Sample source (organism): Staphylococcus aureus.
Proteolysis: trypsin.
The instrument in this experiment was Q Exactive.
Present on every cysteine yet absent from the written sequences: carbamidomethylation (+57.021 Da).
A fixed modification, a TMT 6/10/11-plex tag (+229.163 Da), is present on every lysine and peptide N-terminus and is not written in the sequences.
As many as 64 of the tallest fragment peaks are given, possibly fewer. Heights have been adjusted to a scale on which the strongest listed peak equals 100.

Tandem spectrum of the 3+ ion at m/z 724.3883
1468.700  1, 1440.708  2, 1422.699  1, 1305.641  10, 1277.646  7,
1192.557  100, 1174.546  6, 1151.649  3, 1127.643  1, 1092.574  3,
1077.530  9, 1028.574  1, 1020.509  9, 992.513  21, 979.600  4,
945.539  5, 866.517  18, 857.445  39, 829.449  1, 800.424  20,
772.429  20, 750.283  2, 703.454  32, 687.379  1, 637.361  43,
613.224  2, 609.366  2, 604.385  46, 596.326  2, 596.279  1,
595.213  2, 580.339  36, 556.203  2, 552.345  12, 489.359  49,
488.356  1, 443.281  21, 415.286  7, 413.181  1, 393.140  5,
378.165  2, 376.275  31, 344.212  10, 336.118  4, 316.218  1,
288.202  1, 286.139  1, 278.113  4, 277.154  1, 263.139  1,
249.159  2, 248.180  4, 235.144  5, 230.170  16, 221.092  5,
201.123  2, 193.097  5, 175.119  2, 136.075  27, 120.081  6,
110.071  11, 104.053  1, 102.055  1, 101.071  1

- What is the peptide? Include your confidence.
  * NVHGYGYGDLYVDIK, 99%

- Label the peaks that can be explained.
  m/z 110.07: imm(H)
m/z 136.08: imm(Y)
m/z 193.10: int. GY-CO
m/z 221.09: int. GY
m/z 230.17: intact tag
m/z 235.14: int. YV-CO
m/z 249.16: int. LY-CO
m/z 263.14: int. YV
m/z 277.15: int. LY
m/z 278.11: int. GYG
m/z 286.14: int. GDL
m/z 316.22: a1+
m/z 336.12: int. YGD
m/z 344.21: b1+
m/z 376.28: y1+
m/z 378.17: int. YVD
m/z 393.14: int. GYGD
m/z 415.29: a2+
m/z 443.28: b2+
m/z 489.36: y2+
m/z 552.35: a3+
m/z 580.34: b3+
m/z 604.39: y3+
m/z 609.37: a4+
m/z 637.36: b4+
m/z 703.45: y4+
m/z 772.43: a5+
m/z 800.42: b5+
m/z 829.45: a6+
m/z 857.45: b6+
m/z 866.52: y5+
m/z 979.60: y6+
m/z 992.51: a7+
m/z 1020.51: b7+
m/z 1077.53: b8+
m/z 1151.65: y8+
m/z 1174.55: b9-H2O+
m/z 1192.56: b9+
m/z 1277.65: a10+
m/z 1305.64: b10+
m/z 1440.71: a11+
m/z 1468.70: b11+